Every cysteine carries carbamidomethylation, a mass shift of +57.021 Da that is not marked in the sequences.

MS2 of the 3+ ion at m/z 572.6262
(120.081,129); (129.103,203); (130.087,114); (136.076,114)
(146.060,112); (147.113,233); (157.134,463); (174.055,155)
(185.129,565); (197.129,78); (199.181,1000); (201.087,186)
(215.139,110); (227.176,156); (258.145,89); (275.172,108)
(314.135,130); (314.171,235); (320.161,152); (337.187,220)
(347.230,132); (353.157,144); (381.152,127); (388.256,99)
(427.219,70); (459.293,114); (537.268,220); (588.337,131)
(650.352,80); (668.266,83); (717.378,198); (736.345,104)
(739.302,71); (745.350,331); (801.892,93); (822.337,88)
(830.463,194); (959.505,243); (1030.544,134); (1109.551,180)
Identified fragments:
147.113 → y1+
337.187 → y2+
537.268 → y4+
650.352 → y5+
1109.551 → y10+
745.350 → y14++
801.892 → y15++
227.176 → b2+
129.103 → y1-H2O+
130.087 → y1-NH3+
320.161 → y2-NH3+
736.345 → y14-H2O++
199.181 → a2+
314.171 → int(IAE)
353.157 → int(AGHS)
381.152 → int(DAGH)
Match: LIDAGHSEAATIAEW(+3.99)K, probability 0.40
Precursor neutral mass: 1714.857 Da

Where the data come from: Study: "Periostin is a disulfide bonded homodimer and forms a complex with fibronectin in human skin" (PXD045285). Sample organism: Homo sapiens. Proteins separated by SDS-PAGE (silver-stained, non-reduced complexes); gel bands excised and digested in-gel with trypsin; LC-MS/MS on Orbitrap Eclipse to identify proteins and disulfide-linked peptides. Sample details: material: skin; fraction: lower gel band. The protease here was trypsin. Spectra from Orbitrap Eclipse, fragmentation method HCD.